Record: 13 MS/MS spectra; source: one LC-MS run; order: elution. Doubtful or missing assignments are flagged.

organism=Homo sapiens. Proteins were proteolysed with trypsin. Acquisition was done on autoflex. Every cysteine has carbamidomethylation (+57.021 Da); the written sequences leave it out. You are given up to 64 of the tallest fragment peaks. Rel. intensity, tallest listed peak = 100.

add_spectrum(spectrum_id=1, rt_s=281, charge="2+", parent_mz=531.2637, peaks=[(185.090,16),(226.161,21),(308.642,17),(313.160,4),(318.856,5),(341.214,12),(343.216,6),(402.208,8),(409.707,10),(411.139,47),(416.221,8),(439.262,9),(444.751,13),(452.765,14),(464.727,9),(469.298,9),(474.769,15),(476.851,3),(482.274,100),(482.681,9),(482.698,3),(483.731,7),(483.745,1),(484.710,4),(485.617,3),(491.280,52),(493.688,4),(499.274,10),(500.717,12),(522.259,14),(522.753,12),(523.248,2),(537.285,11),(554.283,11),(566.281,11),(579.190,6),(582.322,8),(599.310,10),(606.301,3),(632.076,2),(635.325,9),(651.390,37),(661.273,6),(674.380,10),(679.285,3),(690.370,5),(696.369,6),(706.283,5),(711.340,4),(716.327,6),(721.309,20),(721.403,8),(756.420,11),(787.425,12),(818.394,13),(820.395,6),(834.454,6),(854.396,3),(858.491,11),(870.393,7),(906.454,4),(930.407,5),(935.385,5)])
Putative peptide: SRS(ph)PGRPPK
How sure: 90%
Also possible: none in contention
Mass error: -4.7 ppm
Observed mass: 1060.513 Da
Annotation:
y3: 341.214
y6: 651.390
y7: 818.394
y7^2: 409.707
b3: 411.139
b6: 721.309
b3-H3PO4: 313.160
precursor-H3PO4^2: 482.274
precursor-H2O^2: 522.259
precursor-NH3^2: 522.753

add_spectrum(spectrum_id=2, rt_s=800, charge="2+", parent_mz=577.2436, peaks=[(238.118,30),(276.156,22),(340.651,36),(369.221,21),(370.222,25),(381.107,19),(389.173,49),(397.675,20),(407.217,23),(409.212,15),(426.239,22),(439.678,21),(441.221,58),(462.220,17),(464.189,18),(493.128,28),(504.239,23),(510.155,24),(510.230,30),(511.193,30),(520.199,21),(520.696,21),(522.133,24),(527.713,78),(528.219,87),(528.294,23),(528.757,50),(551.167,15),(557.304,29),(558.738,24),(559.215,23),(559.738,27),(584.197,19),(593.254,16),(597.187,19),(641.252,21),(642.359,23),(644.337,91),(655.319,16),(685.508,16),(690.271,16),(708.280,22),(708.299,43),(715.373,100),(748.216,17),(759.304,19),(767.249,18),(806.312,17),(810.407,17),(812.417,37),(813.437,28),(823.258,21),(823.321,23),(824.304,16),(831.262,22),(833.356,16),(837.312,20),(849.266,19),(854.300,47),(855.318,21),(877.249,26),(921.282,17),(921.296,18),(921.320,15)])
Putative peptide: SSS(ph)PASTSPPR
How sure: 80%
Also possible: SS(ph)SPASTSPPR, 10%; S(ph)SSPASTSPPR, 5%
Observed mass: 1152.473 Da
Annotation for the leading candidate:
y3: 369.221
y5: 557.304
y6: 644.337
y7: 715.373
y8: 812.417
b5: 510.155
b6: 597.187
y9-H3PO4^2: 441.221
b8-H2O: 767.249

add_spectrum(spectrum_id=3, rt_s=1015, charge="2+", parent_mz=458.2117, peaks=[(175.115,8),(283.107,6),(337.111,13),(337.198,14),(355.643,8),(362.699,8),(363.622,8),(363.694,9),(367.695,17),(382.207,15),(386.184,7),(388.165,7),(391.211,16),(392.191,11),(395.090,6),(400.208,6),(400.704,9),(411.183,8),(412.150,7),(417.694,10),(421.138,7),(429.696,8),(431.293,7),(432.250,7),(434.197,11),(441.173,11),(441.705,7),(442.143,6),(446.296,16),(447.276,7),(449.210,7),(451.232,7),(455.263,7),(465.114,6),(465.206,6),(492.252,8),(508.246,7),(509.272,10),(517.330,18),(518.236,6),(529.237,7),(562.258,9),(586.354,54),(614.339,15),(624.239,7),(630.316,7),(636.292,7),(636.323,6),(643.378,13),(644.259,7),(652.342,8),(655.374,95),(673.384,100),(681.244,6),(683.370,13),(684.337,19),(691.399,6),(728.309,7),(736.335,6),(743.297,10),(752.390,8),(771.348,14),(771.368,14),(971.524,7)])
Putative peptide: GSSS(ph)ASIVK
How sure: 95%
Also possible: none in contention
Mass error: -2.4 ppm
Observed mass: 914.409 Da
Annotation:
y4: 446.296
y5: 517.330
y6: 684.337
y7: 771.368
y7^2: 386.184
y8^2: 429.696
y6-H3PO4: 586.354
y7-H3PO4: 673.384
y7-H3PO4^2: 337.198
precursor-H2O^2: 449.210

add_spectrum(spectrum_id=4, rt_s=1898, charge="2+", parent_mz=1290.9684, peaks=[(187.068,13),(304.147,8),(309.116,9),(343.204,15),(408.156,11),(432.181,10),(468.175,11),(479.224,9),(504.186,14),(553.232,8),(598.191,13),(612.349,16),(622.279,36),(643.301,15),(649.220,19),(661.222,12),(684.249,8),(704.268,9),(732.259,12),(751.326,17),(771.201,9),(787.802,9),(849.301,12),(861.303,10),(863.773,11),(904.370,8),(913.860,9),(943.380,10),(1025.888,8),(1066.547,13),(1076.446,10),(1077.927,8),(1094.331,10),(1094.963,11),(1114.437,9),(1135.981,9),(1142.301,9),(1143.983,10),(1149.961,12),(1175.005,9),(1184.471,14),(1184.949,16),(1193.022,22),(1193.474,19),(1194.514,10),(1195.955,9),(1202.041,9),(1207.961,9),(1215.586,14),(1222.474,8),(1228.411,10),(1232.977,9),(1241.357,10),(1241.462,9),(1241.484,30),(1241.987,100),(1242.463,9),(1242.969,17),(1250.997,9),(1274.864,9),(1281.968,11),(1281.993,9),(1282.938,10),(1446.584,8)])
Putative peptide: TEGDEEAEEEQEENLEAS(ph)GDYK
How sure: 90%
Also possible: none in contention
Mass error: -12.6 ppm
Observed mass: 2579.922 Da
Annotation:
y5: 649.220
y7: 849.301
y9: 1076.446
b6: 661.222
b7: 732.259
b8: 861.303
y6-H3PO4: 622.279
y7-H3PO4: 751.326
y13-NH3^2: 787.802
a7: 704.268
precursor-H3PO4^2: 1241.987
precursor-H2O^2: 1281.968

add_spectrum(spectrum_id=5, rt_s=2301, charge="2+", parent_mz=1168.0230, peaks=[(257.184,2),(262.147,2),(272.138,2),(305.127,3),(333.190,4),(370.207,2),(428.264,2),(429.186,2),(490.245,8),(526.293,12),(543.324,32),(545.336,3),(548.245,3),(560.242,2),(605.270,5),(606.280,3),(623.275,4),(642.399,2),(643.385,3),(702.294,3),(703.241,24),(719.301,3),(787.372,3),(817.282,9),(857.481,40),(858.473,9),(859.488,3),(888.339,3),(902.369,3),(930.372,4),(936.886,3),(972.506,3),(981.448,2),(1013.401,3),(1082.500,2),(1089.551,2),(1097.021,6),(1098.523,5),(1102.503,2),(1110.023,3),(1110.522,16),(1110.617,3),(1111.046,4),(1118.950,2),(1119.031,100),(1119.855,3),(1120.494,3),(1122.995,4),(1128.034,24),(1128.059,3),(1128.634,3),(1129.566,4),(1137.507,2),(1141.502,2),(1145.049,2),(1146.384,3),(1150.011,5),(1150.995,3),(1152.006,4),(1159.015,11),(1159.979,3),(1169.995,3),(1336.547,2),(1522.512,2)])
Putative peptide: TRS(ph)YDNLTTACDNTVPLASR
How sure: 80%
Also possible: T(ph)RSYDNLTTACDNTVPLASR, 20%
Observed mass: 2334.031 Da
Annotation for the leading candidate:
y2: 262.147
y3: 333.190
y5: 543.324
y6: 642.399
y8: 857.481
y9: 972.506
b5: 703.241
b6: 817.282
b7: 930.372
y4-H2O: 428.264
y5-NH3: 526.293
b4-H3PO4: 490.245
b5-H3PO4: 605.270
b6-H3PO4: 719.301
b8-H2O: 1013.401
b15-NH3^2: 888.339
b16-NH3^2: 936.886
a7: 902.369
precursor-H3PO4^2: 1119.031
precursor-H2O^2: 1159.015

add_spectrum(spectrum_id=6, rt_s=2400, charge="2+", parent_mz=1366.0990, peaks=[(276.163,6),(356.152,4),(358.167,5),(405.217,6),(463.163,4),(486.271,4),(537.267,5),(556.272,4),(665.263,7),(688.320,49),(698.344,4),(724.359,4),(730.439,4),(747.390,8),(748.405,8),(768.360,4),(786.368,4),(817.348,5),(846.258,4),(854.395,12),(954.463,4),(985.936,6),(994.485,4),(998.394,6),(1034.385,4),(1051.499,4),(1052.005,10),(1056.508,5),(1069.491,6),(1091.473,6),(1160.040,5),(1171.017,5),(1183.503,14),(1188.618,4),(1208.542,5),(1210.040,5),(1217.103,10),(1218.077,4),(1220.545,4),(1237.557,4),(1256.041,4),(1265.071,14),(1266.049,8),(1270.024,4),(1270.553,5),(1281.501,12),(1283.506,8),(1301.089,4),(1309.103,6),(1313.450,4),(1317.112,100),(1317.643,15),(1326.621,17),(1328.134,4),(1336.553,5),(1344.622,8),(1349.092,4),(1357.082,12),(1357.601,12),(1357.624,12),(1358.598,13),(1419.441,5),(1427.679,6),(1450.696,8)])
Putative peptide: SDISERPS(ph)VDDIESETGSTGALETR
How sure: 90%
Also possible: none in contention
Mass error: -1.3 ppm
Observed mass: 2730.183 Da
Annotation:
y2: 276.163
y3: 405.217
y7: 747.390
y14: 1450.696
y22^2: 1208.542
y23^2: 1265.071
b6: 688.320
b11: 1281.501
y20-H3PO4^2: 1051.499
y20-H2O^2: 1091.473
b7-NH3: 768.360
b8-H3PO4: 854.395
b11-H3PO4: 1183.503
b24-H2O^2: 1270.024
b24-NH3^2: 1270.553
precursor-H3PO4^2: 1317.112
precursor-H2O^2: 1357.082
precursor-NH3^2: 1357.601
y20-H3PO4^2 13C: 1052.005

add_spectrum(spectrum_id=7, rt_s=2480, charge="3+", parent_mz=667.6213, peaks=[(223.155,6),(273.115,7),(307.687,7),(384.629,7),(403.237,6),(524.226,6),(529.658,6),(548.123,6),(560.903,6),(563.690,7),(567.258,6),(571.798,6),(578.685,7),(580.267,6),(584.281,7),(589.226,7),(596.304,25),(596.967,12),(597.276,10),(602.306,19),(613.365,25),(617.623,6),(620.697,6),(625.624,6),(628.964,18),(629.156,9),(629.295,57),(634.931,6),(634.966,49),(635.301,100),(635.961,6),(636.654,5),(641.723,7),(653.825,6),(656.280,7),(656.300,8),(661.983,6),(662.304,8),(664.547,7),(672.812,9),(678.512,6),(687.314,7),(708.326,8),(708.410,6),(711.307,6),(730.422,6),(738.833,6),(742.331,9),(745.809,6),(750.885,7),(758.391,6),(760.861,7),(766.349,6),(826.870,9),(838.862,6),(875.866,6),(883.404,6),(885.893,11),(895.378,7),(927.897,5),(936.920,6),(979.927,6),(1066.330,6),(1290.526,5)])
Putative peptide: HLDVDLDRQS(ph)LS(ph)SIDK
How sure: 40%
Also possible: HLDVDLDRQS(ph)LSS(ph)IDK, 30%; HLDVDLDRQSLS(ph)S(ph)IDK, 20%
Observed mass: 1999.842 Da
Annotation for the leading candidate:
y6: 742.331
y11^2: 711.307
y14^2: 875.866
b5: 580.267
b15^2: 927.897
y10-H2O: 1290.526
y14-H3PO4^2: 826.870
a2: 223.155
precursor-H3PO4^3: 634.966
precursor-H3PO4^3 13C: 635.301

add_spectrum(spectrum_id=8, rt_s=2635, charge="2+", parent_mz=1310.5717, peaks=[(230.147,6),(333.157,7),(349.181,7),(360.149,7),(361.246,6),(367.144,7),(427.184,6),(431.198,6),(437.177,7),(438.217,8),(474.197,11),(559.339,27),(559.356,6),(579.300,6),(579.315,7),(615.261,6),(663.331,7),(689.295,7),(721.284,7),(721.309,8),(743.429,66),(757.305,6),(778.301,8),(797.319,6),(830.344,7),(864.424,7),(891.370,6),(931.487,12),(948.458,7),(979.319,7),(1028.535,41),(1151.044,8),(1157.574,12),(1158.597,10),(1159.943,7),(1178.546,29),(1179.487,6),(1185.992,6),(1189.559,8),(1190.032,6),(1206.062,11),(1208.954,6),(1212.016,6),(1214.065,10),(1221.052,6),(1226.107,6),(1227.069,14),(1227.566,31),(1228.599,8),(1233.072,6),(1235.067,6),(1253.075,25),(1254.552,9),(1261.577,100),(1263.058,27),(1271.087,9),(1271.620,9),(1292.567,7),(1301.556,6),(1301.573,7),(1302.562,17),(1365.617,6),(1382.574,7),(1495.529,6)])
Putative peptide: S(ph)PGSGSQSSGWHEVEPGMPSPTTLK
How sure: 90%
Also possible: none in contention
Mass error: -0.9 ppm
Observed mass: 2619.129 Da
Annotation:
y3: 361.246
y5: 559.339
y7: 743.429
y9: 931.487
y10: 1028.535
y11: 1157.574
y23^2: 1178.546
y24^2: 1227.069
b9-H3PO4: 757.305
precursor-H3PO4^2: 1261.577
precursor-H2O^2: 1301.573
internal-SGSQ: 360.149
y24^2 13C: 1227.566

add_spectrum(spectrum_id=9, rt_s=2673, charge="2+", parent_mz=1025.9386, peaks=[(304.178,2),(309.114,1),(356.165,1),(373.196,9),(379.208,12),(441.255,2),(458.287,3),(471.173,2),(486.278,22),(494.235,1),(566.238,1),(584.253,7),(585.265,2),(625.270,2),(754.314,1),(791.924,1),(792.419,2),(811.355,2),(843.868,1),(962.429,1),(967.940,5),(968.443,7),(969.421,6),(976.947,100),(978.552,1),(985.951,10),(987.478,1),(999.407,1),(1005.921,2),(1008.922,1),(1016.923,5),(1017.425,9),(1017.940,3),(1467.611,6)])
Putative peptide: RFS(ph)IPESGQGGTEMDGFR
How sure: 90%
Also possible: none in contention
Mass error: +0.5 ppm
Observed mass: 2049.863 Da
Annotation:
y3: 379.208
y4: 494.235
y5: 625.270
y6: 754.314
y9: 969.421
y14: 1467.611
b2: 304.178
b3: 471.173
b4: 584.253
b3-H3PO4: 373.196
b4-H3PO4: 486.278
b4-H2O: 566.238
precursor-H3PO4^2: 976.947
precursor-H2O^2: 1016.923
precursor-NH3^2: 1017.425

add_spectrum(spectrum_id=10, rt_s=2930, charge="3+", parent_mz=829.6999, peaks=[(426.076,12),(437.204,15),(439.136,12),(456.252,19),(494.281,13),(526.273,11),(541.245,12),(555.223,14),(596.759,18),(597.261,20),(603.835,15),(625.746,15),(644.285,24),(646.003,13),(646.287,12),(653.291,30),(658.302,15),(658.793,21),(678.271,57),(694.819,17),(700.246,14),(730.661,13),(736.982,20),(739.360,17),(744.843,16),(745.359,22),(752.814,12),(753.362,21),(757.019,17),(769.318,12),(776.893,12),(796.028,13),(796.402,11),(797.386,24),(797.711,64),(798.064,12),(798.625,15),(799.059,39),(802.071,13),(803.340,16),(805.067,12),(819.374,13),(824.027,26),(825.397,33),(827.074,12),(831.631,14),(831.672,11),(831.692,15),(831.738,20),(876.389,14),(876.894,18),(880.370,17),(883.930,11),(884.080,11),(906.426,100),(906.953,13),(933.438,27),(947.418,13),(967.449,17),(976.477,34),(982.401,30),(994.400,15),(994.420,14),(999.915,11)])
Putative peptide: RRGS(ph)DIDNPTLTVMDIS(ph)PPSR
How sure: 80%
Also possible: RRGSDIDNPT(ph)LTVMDIS(ph)PPSR, 10%
Observed mass: 2486.078 Da
Annotation for the leading candidate:
y4: 456.252
y8: 982.401
y9^2: 541.245
b7: 880.370
b8: 994.420
b10^2: 596.759
b11^2: 653.291
b13^2: 753.362
b15^2: 876.389
b11-H2O^2: 644.285
b12-H2O^2: 694.819
b13-NH3^2: 744.843
b16-H3PO4^2: 883.930
b17-H3PO4^2: 967.449
precursor-NH3^3: 824.027
b10^2 13C: 597.261
b15^2 13C: 876.894

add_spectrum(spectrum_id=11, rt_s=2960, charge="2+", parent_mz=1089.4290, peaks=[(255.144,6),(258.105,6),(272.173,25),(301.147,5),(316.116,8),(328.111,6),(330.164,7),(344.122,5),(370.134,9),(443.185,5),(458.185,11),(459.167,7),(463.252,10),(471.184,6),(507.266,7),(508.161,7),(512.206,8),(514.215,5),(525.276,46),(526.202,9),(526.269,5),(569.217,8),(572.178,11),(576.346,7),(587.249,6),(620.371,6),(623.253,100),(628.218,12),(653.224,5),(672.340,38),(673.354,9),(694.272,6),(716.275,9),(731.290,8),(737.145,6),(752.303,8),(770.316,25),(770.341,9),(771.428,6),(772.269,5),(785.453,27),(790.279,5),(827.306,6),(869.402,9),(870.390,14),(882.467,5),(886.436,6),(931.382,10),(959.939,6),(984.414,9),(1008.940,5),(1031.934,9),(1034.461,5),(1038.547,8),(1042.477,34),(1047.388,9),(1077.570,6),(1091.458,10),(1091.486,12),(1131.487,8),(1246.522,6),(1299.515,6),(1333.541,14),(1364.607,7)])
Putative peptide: AEGEAEEESDFDVFPSS(ph)PR
How sure: 90%
Also possible: AEGEAEEESDFDVFPS(ph)SPR, 5%
Mass error: -1.8 ppm
Observed mass: 2176.843 Da
Annotation for the leading candidate:
y2: 272.173
y4: 526.202
y5: 623.253
y6: 770.316
y7: 869.402
y8: 984.414
y9: 1131.487
y10: 1246.522
y11: 1333.541
b3: 258.105
b5: 458.185
b7: 716.275
b10: 1047.388
y2-NH3: 255.144
y5-H3PO4: 525.276
y6-H3PO4: 672.340
y6-H2O: 752.303
y7-H3PO4: 771.428
y8-H3PO4: 886.436
y12-H3PO4: 1364.607
b6-H2O: 569.217
b8-H2O: 827.306
internal-EGE: 316.116

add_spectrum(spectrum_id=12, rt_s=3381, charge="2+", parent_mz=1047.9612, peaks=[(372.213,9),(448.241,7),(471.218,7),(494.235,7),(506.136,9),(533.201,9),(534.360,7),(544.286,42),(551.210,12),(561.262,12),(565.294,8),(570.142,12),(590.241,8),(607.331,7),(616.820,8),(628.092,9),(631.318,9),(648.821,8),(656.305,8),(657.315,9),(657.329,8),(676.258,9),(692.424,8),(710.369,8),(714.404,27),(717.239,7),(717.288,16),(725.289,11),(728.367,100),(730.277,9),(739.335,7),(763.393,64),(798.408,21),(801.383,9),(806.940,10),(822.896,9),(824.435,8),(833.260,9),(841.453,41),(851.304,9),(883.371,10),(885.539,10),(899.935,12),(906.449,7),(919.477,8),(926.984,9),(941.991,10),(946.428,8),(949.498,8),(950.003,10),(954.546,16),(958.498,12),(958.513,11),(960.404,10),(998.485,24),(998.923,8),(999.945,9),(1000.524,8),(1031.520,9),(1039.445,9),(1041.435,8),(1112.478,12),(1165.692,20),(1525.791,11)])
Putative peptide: EGT(ph)SDPPS(ph)PLLLPSPGGWK
How sure: 45%
Also possible: EGTS(ph)DPPS(ph)PLLLPSPGGWK, 45%
Observed mass: 2093.908 Da
Annotation for the leading candidate:
y5: 544.286
y6: 631.318
y7: 728.367
y8: 841.453
y9: 954.546
y14^2: 763.393
b5: 570.142
y8-NH3: 824.435
y12-H2O^2: 657.329
y14-H3PO4^2: 714.404
precursor-NH3^2: 1039.445
internal-PLLLP: 534.360

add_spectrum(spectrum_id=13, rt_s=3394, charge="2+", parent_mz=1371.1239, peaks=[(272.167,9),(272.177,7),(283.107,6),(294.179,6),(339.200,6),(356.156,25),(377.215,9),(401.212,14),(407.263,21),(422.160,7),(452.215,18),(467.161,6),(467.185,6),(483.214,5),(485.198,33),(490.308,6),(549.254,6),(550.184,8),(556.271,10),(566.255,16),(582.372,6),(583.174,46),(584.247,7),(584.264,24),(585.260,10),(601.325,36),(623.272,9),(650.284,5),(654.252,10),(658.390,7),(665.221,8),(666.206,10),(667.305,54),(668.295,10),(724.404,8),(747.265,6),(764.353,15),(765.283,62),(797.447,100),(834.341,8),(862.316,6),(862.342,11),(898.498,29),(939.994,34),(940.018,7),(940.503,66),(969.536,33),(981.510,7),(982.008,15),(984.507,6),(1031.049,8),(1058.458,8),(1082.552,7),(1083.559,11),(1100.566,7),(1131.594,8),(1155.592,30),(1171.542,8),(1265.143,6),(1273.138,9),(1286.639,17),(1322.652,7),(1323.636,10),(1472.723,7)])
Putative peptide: T(ph)NSAEVT(ph)PPVLSVMGEATPVSIEPR
How sure: 75%
Also possible: TNS(ph)AEVT(ph)PPVLSVMGEATPVSIEPR, 25%
Observed mass: 2740.233 Da
Annotation for the leading candidate:
y2: 272.167
y3: 401.212
y5: 601.325
y7: 797.447
y8: 898.498
y9: 969.536
y11: 1155.592
y12: 1286.639
y14: 1472.723
y18^2: 939.994
b5: 583.174
y19-H3PO4^2: 981.510
y20-H3PO4^2: 1031.049
b4-H3PO4: 356.156
b5-H3PO4: 485.198
b6-H3PO4: 584.264
b6-NH3: 665.221
b7-H3PO4: 765.283
b8-H3PO4: 862.342
b10-H3PO4: 1058.458
b11-H3PO4: 1171.542
internal-PPV: 294.179
internal-PPVL: 407.263
y18^2 13C: 940.503
y19-H3PO4^2 13C: 982.008